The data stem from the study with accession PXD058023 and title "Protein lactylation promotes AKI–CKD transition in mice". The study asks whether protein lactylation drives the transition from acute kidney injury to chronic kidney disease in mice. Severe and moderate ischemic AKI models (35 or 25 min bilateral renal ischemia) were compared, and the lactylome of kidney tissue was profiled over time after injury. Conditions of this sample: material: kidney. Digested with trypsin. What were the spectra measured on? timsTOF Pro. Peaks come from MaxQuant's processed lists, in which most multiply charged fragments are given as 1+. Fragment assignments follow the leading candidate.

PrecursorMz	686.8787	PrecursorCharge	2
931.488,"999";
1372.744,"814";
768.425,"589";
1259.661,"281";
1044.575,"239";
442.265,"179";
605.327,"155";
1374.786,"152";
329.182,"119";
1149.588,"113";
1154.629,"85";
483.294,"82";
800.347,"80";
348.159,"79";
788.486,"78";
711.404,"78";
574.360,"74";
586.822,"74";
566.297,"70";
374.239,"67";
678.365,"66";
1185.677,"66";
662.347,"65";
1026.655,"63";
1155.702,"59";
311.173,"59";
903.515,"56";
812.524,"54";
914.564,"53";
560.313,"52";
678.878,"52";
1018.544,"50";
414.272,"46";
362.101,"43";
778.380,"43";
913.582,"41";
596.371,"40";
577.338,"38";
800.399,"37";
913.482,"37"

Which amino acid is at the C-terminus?
L/I (leucine or isoleucine).

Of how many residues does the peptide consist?
Residue count: 11.

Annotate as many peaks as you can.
[(483.294, "y3+ +K(hib)HL"), (596.371, "y4+ +L"), (711.404, "y5+ +D"), (768.425, "y6+ +G"), (931.488, "y7+ +Y"), (1044.575, "y8+ +L"), (586.822, "y9++ +Q"), (1259.661, "y10+ +S"), (329.182, "b3+ +ISQ"), (442.265, "b4+ +L"), (605.327, "b5+ +Y"), (662.347, "b6+ +G"), (913.482, "y7-H2O+"), (1154.629, "y9-H2O+"), (311.173, "b3-H2O+"), (414.272, "a4+"), (577.338, "a5+"), (678.365, "parent-NH3++"), (1372.744, "parent+")]

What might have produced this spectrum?
ISQLYGDLK(hib)HL (confidence 90%)

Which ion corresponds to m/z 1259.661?
It is y10+ at m/z 1259.661: the last 10 residues (SQLYGDLKHL), charge 1+.

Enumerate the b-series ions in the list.
b3, b4, b5 and b6.